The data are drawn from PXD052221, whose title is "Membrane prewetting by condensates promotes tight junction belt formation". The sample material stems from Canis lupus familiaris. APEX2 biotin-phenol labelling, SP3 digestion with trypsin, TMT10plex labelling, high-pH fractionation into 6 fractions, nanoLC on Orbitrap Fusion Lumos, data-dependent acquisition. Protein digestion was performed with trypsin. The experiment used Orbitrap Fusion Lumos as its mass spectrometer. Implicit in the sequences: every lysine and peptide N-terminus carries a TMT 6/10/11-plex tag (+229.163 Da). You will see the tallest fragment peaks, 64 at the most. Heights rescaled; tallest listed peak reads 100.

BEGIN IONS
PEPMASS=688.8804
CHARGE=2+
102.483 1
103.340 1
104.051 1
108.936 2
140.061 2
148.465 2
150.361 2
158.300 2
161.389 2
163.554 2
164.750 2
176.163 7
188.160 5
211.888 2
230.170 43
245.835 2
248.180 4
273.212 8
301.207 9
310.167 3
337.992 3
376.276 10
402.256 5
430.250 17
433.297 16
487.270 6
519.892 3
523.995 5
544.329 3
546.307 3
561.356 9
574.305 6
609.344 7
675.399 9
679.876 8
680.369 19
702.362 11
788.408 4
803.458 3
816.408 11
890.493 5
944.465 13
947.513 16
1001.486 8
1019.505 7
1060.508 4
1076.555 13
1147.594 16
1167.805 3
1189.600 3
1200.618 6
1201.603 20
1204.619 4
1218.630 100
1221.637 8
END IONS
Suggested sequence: AEGSQNQGK
Estimated confidence: confident
Theoretical neutral mass: 1375.7461 Da
Error: +0.1 ppm
Share of listed intensity explained: 53%
Bond coverage: 8 of 8
Protein match: Ribosome-binding protein 1 (RRBP1, Q28298)
Organism: Canis lupus
Residues the ladder does not order: none
Identified fragments:
intact tag 230.170
a1 273.212
b1 301.207
y1 376.276
a2 402.256
b2 430.250
y2 433.297
b3 487.270
y3-17 544.329
a4 546.307
y3 561.356
b4 574.305
y4 675.399
precursor-18^2 679.876
precursor-17^2 680.369
b5 702.362
a6 788.408
y5 803.458
b6 816.408
y6 890.493
b7 944.465
y7 947.513
b8 1001.486
y8 1076.555